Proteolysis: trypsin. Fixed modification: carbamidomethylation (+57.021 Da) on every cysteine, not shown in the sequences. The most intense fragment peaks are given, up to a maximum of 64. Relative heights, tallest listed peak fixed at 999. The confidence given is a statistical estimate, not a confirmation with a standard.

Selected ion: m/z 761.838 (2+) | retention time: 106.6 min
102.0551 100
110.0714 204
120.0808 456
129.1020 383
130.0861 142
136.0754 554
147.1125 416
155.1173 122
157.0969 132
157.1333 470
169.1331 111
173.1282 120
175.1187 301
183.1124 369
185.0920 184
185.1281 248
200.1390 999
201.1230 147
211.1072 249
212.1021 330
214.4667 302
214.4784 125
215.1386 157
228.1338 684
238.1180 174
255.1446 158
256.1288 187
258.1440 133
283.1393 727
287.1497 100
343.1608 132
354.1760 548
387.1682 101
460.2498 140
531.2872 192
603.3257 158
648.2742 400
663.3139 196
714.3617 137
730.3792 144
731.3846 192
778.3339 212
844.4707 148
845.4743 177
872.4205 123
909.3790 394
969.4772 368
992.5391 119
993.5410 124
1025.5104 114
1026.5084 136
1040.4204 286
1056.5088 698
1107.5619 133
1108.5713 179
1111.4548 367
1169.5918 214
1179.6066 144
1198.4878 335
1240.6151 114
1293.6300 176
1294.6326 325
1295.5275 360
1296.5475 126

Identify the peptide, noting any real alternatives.
- LNPSAMMDEMQQK: almost certain

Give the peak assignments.
200.1390  a(2)
228.1338  b(2)
147.1125  y(1)
648.2742  y(11)++
909.3790  y(7)
129.1020  y(1)-H2O
1111.4548  y(9)
1198.4878  y(10)
1040.4204  y(8)
211.1072  b(2)-NH3
778.3339  y(6)
663.3139  y(5)
256.1288  int PSA
238.1180  int PSA-H2O
130.0861  y(1)-NH3
258.1440  y(2)-NH3
387.1682  int PSAM
102.0551  imm(E)

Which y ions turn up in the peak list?
y1, y5, y6, y7, y8, y9, y10 and y11.

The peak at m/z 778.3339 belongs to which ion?
For m/z 778.3339, the assignment is y(6): the last 6 residues (DEMQQK), charge 1+.